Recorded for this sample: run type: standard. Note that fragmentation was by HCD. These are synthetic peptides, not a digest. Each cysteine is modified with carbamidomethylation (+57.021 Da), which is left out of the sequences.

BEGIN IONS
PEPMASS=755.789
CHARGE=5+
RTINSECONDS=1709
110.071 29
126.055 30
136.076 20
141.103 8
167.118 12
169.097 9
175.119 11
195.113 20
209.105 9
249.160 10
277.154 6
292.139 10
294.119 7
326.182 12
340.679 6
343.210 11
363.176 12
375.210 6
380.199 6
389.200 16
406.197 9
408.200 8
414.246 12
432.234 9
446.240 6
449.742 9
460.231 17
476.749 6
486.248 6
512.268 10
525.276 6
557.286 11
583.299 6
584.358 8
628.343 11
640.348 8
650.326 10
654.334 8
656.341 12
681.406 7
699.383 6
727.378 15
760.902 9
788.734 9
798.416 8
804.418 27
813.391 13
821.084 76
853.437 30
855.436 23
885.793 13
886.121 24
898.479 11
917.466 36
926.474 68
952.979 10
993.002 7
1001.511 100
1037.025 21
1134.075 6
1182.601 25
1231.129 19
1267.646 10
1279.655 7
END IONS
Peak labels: 110.071 (imm. H) | 136.076 (imm. Y) | 141.103 (int(AP-CO)) | 167.118 (int(PP-CO)) | 169.097 (int(AP)) | 175.119 (y(1)) | 195.113 (int(PP)) | 209.105 (int(HA)) | 249.160 (a(2)) | 277.154 (b(2)) | 292.139 (int(PGH)) | 326.182 (y(3)-NH3) | 343.210 (y(3)) | 363.176 (int(PGHA)) | 406.197 (b(3)) | 414.246 (y(4)) | 446.240 (int(PPPPG)) | 460.231 (int(PPGHA)) | 476.749 (y(11)-NH3 2+) | 486.248 (int(PPPGH)) | 512.268 (b(10) 2+) | 557.286 (y(13) 2+) | 583.299 (int(PPPPGH)) | 584.358 (y(6)) | 628.343 (a(5)) | 656.341 (b(5)) | 681.406 (y(7)) | 699.383 (a(6)) | 727.378 (b(6)) | 760.902 (y(17) 2+) | 788.734 (y(26) 3+) | 798.416 (b(7)) | 804.418 (y(18) 2+) | 821.084 (y(27) 3+) | 853.437 (y(28) 3+) | 855.436 (b(8)) | 885.793 (y(29) 3+) | 886.121 (y(29) 3+ isotope) | 898.479 (a(9)) | 917.466 (y(20) 2+) | 926.474 (b(9)) | 952.979 (y(21) 2+) | 993.002 (y(22)-NH3 2+) | 1001.511 (y(22) 2+) | 1037.025 (y(23) 2+) | 1134.075 (y(25) 2+) | 1182.601 (y(26) 2+) | 1231.129 (y(27) 2+) | 1267.646 (y(15)) | 1279.655 (y(28) 2+)
Likeliest peptide: LYELHAAGAPPPPPPGHAPAPESPRPGSGSGSGPGLAPAR (99%)
Formula: C168H256N50O50; Monoisotopic mass: 3773.9026 Da; Explained intensity: 86%; Order taken from the database: L1-Y2, L4-H5, G16-H17, P21-E22, P24-R25, P26-G27, S28-G33, G35-L36, P38-A39